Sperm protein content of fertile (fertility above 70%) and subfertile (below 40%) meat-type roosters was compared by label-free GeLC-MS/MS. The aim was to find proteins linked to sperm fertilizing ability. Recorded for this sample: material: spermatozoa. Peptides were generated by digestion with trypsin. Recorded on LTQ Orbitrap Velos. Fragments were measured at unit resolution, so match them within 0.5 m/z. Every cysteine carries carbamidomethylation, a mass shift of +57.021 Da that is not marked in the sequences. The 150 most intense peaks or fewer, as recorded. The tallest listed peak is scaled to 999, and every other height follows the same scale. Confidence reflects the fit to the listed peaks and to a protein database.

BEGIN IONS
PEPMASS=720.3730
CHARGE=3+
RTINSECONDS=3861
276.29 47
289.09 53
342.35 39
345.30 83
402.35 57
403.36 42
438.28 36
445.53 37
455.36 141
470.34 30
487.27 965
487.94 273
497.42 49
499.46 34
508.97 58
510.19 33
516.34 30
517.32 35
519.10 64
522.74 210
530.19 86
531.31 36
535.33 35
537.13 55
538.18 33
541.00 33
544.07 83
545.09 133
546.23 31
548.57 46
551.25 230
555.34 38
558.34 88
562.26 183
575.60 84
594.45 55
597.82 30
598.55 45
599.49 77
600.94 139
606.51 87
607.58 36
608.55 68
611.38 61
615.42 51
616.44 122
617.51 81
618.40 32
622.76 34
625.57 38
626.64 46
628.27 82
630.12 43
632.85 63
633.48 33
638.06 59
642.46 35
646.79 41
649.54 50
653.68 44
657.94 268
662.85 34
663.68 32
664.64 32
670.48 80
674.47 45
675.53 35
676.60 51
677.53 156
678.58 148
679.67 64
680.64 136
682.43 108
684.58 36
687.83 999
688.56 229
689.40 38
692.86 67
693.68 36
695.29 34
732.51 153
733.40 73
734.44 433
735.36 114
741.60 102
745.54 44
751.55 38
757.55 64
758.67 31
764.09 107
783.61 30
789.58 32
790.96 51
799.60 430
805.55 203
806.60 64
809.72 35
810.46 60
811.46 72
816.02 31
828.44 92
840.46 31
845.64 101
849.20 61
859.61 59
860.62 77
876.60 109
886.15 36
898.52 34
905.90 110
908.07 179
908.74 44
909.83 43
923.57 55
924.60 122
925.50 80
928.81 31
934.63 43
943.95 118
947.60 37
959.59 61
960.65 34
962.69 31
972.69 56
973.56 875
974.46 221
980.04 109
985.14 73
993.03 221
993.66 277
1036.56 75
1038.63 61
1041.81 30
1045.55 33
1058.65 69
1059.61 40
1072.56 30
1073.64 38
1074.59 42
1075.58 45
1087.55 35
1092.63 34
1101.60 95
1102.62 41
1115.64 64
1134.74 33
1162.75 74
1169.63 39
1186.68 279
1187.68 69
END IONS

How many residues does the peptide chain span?
It contains 22 residues.

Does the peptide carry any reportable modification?
Yes. The peptide carries the following: oxidation on M17.

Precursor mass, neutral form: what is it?
M = (m/z − 1.00728) × 3 = 2158.097 Da.

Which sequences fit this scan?
SNFNVAVLNVGAPAAGM(ox)NAAVR - confident, 99%

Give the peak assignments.
y3 = 345.30, y6 = 677.53, y7 = 734.44, y8 = 805.55, y9 = 876.60, y10 = 973.56, y10^2+ = 487.27, y11^2+ = 522.74, y12 = 1101.60, y12^2+ = 551.25, y13^2+ = 600.94, y14^2+ = 657.94, y16^2+ = 764.09, y17^2+ = 799.60, b5 = 562.26, b7 = 732.51, b8 = 845.64, b9 = 959.59, b10 = 1058.65, b11 = 1115.64, b11^2+ = 558.34, b12 = 1186.68, b19^2+ = 908.07, b20^2+ = 943.95, b21^2+ = 993.03, b6-17 = 616.44, b8-17 = 828.44, b7 13C = 733.40, y7 13C = 735.36, y8 13C = 806.60, b9 13C = 960.65, y10 13C = 974.46, b10 13C = 1059.61, y12 13C = 1102.62, b12 13C = 1187.68

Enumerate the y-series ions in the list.
y3, y6, y7, y8, y9, y10, y11, y12, y13, y14, y16 and y17.

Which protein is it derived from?
ATP-dependent 6-phosphofructokinase (PFKP, A0A8V0XHN0), residues 400 to 421; number of other genes with the same peptide: 1.

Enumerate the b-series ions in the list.
b5, b7, b8, b9, b10, b11, b12, b19, b20 and b21.

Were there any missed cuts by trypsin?
None present.